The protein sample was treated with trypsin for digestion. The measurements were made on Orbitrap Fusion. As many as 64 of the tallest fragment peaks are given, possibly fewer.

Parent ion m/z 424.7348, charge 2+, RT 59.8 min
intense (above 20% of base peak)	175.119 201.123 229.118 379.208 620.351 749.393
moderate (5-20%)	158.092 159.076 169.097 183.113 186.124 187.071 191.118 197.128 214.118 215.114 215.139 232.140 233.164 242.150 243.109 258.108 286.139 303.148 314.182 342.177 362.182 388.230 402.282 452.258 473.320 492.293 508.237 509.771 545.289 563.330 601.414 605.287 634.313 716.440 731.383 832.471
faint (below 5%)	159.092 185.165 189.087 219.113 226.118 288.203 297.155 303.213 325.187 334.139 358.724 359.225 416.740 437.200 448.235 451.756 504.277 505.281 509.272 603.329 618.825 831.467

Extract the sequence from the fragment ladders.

A neutral mass of 847.455 Da follows from the precursor at m/z 424.7348 with charge 2+.

y ions read from the C-terminal end; the starting point is water plus a proton (19.018):
y1 175.119: +156.101 = R
y2 232.140: +57.021 = G
y3 379.208: +147.068 = F
y4 492.293: +113.085 = L/I
y5 563.330: +71.037 = A
y6 620.351: +57.021 = G
y7 749.393: +129.042 = E
Difference between MH+ and the last y ion: 99.07 = V

We read the b series from the N-terminus, starting from a proton (1.007):
b2 229.118: +228.111 = a mass that would fit D + L/I, or E + V, or M + P
b3 286.139: +57.021 = G

Peptide matched to the spectrum: VEGAIFGR, computed mass 847.455 Da. Caveat: nothing in these steps tells L from I.

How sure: 0.99
Fragment annotation: 175.12 -> y1 | 232.14 -> y2 | 379.21 -> y3 | 492.29 -> y4 | 563.33 -> y5 | 620.35 -> y6 | 749.39 -> y7 | 229.12 -> b2 | 286.14 -> b3 | 158.09 -> y1-NH3 | 215.11 -> y2-NH3 | 362.18 -> y3-NH3 | 603.33 -> y6-NH3 | 731.38 -> y7-H2O | 201.12 -> a2 | 159.08 -> int EG-CO | 187.07 -> int EG | 242.15 -> int GAI | 258.11 -> int EGA
Further peaks fit a co-eluting peptide: GANVIFADADDKAVKR/4 at m/z 423.23, with 243.11 -> b3 | 303.21 -> y2 | 342.18 -> b4 | 402.28 -> y3 | 473.32 -> y4 | 601.41 -> y5 | 716.44 -> y6 | 831.47 -> y7